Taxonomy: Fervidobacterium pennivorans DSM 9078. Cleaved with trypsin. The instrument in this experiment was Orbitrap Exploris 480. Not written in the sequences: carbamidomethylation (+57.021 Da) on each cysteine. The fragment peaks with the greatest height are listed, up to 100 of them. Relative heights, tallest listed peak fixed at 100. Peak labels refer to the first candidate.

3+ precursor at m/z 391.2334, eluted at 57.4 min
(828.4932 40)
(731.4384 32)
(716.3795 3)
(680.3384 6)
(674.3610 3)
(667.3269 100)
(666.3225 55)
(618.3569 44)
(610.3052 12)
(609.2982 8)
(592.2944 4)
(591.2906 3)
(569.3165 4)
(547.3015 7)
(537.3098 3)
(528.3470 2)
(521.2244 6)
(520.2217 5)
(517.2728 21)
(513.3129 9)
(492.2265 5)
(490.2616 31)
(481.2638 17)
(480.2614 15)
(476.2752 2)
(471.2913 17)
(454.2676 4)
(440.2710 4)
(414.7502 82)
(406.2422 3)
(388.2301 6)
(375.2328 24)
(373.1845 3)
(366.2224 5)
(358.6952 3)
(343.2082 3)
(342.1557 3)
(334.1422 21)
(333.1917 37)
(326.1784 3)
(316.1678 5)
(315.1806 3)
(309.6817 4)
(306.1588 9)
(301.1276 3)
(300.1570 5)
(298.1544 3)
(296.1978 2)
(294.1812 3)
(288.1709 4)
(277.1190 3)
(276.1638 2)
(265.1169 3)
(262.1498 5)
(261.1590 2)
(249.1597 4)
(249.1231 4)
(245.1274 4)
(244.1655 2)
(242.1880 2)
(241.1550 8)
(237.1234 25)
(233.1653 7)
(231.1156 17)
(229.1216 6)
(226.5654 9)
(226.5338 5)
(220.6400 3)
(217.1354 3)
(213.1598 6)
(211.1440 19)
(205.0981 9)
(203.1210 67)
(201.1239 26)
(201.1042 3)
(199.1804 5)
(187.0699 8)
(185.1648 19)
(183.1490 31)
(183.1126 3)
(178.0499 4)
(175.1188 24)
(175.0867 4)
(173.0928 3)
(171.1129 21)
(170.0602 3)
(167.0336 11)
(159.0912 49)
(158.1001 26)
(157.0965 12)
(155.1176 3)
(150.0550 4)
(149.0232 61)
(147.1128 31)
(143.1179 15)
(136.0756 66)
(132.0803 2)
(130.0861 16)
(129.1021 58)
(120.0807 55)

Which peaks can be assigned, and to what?
y1 = 175.12, a2 = 203.12, b2 = 231.12, y4-NH3^2 = 237.12, y2 = 262.15, y5^2 = 309.68, y6^2 = 366.22, y3 = 375.23, y7^2 = 414.75, int. PLKD = 454.27, y8^2 = 471.29, y4 = 490.26, y5 = 618.36, y6 = 731.44, y7 = 828.49

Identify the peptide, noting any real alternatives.
MVLPLKDLSR [almost certain, 99%]

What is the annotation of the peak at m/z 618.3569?
m/z 618.3569 is assigned as y5, that is, the last 5 residues (KDLSR), charge 1+.

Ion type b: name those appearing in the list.
b2.

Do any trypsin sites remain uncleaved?
Missed cleavages: 1; C-terminal to K6.

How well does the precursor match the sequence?
The deviation from the calculated m/z of 391.2338 is -0.9 ppm.